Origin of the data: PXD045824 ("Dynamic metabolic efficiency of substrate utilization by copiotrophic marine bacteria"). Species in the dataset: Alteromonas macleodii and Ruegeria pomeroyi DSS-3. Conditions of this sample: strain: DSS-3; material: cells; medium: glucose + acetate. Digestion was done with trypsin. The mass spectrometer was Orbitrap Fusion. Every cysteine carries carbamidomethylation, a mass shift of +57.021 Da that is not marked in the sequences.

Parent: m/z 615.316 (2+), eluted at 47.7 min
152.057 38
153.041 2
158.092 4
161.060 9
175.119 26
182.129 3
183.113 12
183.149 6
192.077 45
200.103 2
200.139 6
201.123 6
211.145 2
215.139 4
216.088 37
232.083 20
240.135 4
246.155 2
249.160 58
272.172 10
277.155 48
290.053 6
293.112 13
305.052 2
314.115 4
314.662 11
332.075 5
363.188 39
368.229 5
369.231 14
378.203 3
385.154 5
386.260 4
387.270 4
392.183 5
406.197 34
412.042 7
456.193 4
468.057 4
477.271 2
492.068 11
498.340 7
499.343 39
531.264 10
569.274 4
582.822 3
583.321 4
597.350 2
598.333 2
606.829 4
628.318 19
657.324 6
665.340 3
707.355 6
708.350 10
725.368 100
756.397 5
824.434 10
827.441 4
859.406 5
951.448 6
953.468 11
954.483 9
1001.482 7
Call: IYEVPPGGQGGR (99%)
Chemical formula: C54H84N16O17 | Theoretical neutral mass: 1228.6200 Da | Bond coverage: 7 of 11 | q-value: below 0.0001 | Protein match: Glucose/Sorbosone dehydrogenase domain-containing protein (SPO1940, Q5LS30) | Taxon: Ruegeria pomeroyi
Labelled peaks:
725.368 → y8
249.160 → a2
277.155 → b2
363.188 → y8++
406.197 → b3
175.119 → y1
628.318 → y7
293.112 → internal YE
314.662 → y7++
708.350 → y8-NH3
824.434 → y9
531.264 → y6
756.397 → b7
392.183 → internal YEV
158.092 → y1-NH3
378.203 → a3